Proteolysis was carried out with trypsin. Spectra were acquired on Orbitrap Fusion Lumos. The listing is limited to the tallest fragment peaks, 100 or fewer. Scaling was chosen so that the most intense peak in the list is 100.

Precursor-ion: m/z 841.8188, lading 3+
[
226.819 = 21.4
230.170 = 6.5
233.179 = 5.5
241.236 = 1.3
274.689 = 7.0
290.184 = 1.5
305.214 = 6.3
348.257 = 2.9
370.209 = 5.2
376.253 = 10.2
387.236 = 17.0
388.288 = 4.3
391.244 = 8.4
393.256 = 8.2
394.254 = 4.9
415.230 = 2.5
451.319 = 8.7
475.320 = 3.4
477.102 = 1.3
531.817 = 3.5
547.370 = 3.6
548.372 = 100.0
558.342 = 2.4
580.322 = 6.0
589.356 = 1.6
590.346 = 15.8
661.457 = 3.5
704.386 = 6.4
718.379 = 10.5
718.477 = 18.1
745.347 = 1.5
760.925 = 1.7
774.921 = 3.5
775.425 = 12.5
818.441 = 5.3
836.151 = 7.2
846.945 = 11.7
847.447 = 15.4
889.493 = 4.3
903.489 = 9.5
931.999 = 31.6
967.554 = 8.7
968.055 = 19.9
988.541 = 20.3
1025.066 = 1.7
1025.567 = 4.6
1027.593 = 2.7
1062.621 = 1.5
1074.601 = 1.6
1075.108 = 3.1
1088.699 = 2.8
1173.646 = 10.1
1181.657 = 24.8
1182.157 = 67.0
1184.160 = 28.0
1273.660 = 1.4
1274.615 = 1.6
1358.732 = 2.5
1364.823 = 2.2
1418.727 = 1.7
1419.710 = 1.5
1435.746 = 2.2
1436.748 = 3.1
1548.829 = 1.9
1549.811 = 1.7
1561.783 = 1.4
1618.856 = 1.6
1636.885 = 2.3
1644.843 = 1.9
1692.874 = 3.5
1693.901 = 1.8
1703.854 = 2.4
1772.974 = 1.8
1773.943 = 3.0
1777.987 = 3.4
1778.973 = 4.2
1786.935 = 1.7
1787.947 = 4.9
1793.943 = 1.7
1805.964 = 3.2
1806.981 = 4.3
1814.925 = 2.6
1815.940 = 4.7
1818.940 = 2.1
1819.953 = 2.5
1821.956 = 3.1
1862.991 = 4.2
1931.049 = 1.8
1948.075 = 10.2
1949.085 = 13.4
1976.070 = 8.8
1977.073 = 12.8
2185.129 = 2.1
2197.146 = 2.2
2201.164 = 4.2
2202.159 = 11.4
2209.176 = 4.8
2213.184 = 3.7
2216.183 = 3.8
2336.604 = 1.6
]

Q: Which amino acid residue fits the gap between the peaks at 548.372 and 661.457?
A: The peaks are 113.085 apart, matching leucine or isoleucine (L/I) with residue mass 113.084.

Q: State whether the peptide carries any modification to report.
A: Yes - a TMTpro tag on the N-terminus and a TMTpro tag on K18.

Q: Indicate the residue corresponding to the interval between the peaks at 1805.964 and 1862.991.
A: The spacing of 57.027 matches glycine (G), whose residue mass is 57.021.

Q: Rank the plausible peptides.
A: [TMTpro]-AVDNALRDFELSGIGLPK[TMTpro]
Estimated probability: 0.99

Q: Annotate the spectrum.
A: 274.689 y2++; 305.214 intact tag; 348.257 a1; 376.253 b1; 451.319 y1; 475.320 b2; 548.372 y2; 580.322 b8++; 590.346 b3; 661.457 y3; 704.386 b4; 718.379 b10++; 718.477 y4; 774.921 b11++; 775.425 b5; 818.441 b12++; 846.945 b13++; 847.447 b13++ isotope; 903.489 b14++; 931.999 b15++; 967.554 y15++; 968.055 y15++ isotope; 988.541 b16++; 1025.066 y16++; 1027.593 b7-NH3; 1074.601 y17++; 1075.108 y17++ isotope; 1088.699 y8; 1418.727 b10-NH3; 1435.746 b10; 1436.748 b10 isotope; 1548.829 b11; 1692.874 b13; 1787.947 b14-H2O; 1805.964 b14; 1806.981 b14 isotope; 1862.991 b15; 1948.075 a16; 1949.085 a16 isotope; 1976.070 b16; 1977.073 b16 isotope